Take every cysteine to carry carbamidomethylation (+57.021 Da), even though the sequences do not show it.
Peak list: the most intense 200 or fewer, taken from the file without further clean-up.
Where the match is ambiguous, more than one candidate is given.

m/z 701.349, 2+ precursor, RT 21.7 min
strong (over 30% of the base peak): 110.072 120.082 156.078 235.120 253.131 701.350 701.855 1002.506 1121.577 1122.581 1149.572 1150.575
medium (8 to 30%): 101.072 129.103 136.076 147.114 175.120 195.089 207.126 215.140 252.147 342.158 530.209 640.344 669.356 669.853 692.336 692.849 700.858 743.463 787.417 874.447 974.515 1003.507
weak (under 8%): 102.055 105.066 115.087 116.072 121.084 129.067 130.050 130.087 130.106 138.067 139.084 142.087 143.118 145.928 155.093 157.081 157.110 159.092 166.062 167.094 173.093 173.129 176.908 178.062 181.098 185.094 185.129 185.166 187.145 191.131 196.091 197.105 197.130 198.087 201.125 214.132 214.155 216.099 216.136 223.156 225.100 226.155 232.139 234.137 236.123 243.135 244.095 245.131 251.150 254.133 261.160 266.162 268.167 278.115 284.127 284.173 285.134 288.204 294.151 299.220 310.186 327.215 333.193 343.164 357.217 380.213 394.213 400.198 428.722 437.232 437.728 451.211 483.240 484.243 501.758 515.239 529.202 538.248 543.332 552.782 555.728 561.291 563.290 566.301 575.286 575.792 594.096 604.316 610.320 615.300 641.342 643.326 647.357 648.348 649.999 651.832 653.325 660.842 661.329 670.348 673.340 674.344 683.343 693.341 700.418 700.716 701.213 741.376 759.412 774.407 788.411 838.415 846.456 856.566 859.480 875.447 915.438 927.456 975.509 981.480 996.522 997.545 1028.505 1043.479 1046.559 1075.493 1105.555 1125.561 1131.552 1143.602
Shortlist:
  GRLPSEFSQFPH (very strong)
Modifications: none
Formula: C64H92N18O18
Calculated monoisotopic mass: 1400.6837 Da
Matched intensity: 65%
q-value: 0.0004
Protein: Semenogelin-1 (SEMG1, P04279)
Protein positions: 30-41
Neutral mass: 1400.683 Da
Specificity: one end was not made by the enzyme
Annotation:
101.072 → immonium Q
102.055 → immonium E
110.072 → immonium H
120.082 → immonium F
121.084 → immonium F isotope
138.067 → y1-18
156.078 → y1
157.081 → y1 isotope
185.094 → internal PS
197.105 → b2-17
198.087 → internal SQ-18
214.132 → b2
216.099 → internal SQ
235.120 → y2-18
236.123 → y2-18 isotope
245.131 → internal FP
253.131 → y2
254.133 → y2 isotope
299.220 → a3
310.186 → b3-17
327.215 → b3
394.213 → b7^2
400.198 → y3
428.722 → b8-18^2
437.728 → b8^2
501.758 → b9^2
538.248 → y9^2
575.286 → b10^2
575.792 → b10^2 isotope
615.300 → y5
640.344 → b6
641.342 → b6 isotope
692.336 → precursor-18^2
692.849 → precursor-17^2
701.350 → precursor^2
701.855 → precursor^2 isotope
787.417 → b7
846.456 → a8
874.447 → b8
875.447 → b8 isotope
974.515 → a9
1002.506 → b9
1003.507 → b9 isotope
1075.493 → y9
1121.577 → a10
1122.581 → a10 isotope
1131.552 → b10-18
1149.572 → b10
1150.575 → b10 isotope

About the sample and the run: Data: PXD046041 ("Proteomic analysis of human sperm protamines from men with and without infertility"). This one is from Homo sapiens. Recorded for this sample: material: sperm; extract: acid-extracted protamines, gel bands of protamine 1 and 2. Peptides were generated by digestion with trypsin. Acquired on Orbitrap Fusion Lumos.